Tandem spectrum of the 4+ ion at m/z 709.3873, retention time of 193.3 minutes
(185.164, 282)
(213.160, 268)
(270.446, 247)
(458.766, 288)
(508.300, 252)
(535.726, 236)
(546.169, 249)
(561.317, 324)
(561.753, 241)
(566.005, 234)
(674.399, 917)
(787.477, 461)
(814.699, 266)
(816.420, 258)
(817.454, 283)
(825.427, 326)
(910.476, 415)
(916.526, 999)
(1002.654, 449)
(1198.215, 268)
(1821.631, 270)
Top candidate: RYAVALLEVAVEGNFLEKVTEDLQK, 90%
PTMs: none
Molecular formula: C128H208N32O40
Monoisotopic mass: 2833.5226 Da
Error: -0.9 ppm
Protein match: ATP synthase subunit delta (atpH, Q8KGF0)
Protein positions: 9-33
Observed mass: 2833.520 Da
Order not shown by the fragments: R1-A5, A10-V11, E12-K25
Interpreted peaks:
y14^2+: 825.427
y16^2+: 910.476
b5: 561.317
b6: 674.399
b7: 787.477
b8: 916.526
b8^2+: 458.766
b9^2+: 508.300

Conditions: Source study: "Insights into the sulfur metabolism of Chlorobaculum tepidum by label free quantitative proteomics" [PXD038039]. The sample originates from Chlorobaculum tepidum TLS. Conditions of this sample: material: whole cell lysate; time: 20 hours post incubation. The digesting enzyme was trypsin. Fragmentation by HCD.